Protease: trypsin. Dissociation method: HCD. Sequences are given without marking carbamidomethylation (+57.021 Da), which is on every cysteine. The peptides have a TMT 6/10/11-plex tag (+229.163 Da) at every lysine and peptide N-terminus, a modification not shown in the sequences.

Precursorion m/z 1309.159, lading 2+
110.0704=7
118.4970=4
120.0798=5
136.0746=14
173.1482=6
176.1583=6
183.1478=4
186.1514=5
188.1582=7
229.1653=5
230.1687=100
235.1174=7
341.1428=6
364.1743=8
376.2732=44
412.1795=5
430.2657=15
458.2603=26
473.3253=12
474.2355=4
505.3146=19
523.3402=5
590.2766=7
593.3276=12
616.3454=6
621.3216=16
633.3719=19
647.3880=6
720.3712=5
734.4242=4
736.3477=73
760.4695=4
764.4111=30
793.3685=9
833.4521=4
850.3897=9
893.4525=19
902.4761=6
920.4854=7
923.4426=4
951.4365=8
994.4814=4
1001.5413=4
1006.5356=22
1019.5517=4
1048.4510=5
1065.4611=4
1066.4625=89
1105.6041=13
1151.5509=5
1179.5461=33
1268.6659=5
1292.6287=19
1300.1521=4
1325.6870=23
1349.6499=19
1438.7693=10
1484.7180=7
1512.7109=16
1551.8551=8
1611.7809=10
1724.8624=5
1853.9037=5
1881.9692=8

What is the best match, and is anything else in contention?
* PMYDGGTDIIGYVLEMQEK (confidence 99%)

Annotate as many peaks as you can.
376.2732 -> y1, 505.3146 -> y2, 633.3719 -> y3, 764.4111 -> y4, 893.4525 -> y5, 1006.5356 -> y6, 1105.6041 -> y7, 1268.6659 -> y8, 1325.6870 -> y9, 1438.7693 -> y10, 1551.8551 -> y11, 1881.9692 -> y15, 458.2603 -> b2, 621.3216 -> b3, 736.3477 -> b4, 793.3685 -> b5, 850.3897 -> b6, 951.4365 -> b7, 1066.4625 -> b8, 1179.5461 -> b9, 1292.6287 -> b10, 1349.6499 -> b11, 1512.7109 -> b12, 1611.7809 -> b13, 1724.8624 -> b14, 1853.9037 -> b15, 616.3454 -> y3-NH3, 1048.4510 -> b8-H2O, 430.2657 -> a2, 593.3276 -> a3, 923.4426 -> a7, 1151.5509 -> a9, 1484.7180 -> a12, 1300.1521 -> parent-H2O(2+), 136.0746 -> immonium Y, 230.1687 -> cleaved tag

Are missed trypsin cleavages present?
No missed cleavages.

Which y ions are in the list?
y1, y2, y3, y4, y5, y6, y7, y8, y9, y10, y11 and y15.

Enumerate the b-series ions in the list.
b2, b3, b4, b5, b6, b7, b8, b9, b10, b11, b12, b13, b14 and b15.